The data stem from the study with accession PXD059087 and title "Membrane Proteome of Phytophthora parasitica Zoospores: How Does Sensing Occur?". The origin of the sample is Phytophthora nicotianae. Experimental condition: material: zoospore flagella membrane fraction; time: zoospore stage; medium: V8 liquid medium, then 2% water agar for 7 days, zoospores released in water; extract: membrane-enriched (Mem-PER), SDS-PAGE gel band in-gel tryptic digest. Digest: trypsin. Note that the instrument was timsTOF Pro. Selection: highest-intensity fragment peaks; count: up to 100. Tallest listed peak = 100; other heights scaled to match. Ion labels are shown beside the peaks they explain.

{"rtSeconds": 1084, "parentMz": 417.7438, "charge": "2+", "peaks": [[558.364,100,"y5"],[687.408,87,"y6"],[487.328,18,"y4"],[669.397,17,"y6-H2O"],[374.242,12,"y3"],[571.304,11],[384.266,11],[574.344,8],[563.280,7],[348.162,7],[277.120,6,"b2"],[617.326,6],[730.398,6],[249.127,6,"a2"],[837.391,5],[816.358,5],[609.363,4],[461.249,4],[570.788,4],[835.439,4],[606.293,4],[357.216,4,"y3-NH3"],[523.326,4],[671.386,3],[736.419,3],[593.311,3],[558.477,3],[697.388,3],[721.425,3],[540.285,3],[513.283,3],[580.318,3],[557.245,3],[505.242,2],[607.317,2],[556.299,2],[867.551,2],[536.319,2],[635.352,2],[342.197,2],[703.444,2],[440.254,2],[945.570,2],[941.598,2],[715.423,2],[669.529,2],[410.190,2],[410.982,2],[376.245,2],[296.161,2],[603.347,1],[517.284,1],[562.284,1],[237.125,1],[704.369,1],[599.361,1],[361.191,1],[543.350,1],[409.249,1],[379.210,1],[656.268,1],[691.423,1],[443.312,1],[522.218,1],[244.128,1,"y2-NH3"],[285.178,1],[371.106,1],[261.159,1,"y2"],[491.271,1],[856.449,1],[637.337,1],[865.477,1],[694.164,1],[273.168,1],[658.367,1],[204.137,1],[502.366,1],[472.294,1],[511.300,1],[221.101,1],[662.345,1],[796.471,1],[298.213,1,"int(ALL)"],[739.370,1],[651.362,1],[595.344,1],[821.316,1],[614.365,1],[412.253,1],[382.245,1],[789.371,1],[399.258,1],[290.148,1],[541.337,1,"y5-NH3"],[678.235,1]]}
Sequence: FEALLNK [0.99]
Mods: none; Chemical formula: C39H63N9O11; Precursor error: +10.0 ppm; Matched intensity: 56%; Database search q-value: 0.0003